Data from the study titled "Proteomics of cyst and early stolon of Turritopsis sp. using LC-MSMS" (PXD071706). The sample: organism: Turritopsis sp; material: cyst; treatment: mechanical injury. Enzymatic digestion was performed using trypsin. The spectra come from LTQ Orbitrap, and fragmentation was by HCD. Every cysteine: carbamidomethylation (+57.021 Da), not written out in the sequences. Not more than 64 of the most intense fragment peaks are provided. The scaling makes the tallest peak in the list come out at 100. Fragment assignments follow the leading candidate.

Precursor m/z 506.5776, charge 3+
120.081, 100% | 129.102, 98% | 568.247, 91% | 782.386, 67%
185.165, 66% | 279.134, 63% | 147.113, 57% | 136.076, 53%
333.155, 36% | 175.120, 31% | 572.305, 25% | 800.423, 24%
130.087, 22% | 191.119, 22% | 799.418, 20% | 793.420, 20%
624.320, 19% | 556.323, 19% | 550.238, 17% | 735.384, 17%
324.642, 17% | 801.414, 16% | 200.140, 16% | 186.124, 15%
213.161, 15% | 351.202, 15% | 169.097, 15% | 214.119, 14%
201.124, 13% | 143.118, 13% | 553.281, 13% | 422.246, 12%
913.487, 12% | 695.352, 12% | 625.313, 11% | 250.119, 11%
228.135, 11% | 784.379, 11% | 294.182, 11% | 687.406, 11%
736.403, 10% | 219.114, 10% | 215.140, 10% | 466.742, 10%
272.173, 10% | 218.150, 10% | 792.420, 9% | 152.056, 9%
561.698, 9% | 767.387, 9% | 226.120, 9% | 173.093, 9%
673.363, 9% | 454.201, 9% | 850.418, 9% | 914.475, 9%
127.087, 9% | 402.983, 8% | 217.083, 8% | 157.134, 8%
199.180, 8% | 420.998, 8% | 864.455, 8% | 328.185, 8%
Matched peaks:
ion	m/z
imm(F)	120.081
y1-H2O	129.102
y1-NH3	130.087
y1	147.113
y2	294.182
b7-NH3++	324.642
b7++	333.155
y3	351.202
y4	422.246
b5	454.201
y10-H2O++	466.742
b6-H2O	550.238
y5	553.281
b6	568.247
y6	624.320
y7	695.352
y8	782.386
Rank 1: SAHGTNPASAAMAGFK (99%)
Elemental formula: C64H100N20O21S; Calculated monoisotopic mass: 1516.7093 Da; Error: +1.1 ppm; Bonds covered: 11 of 15; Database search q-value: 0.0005; Measured neutral mass: 1516.711 Da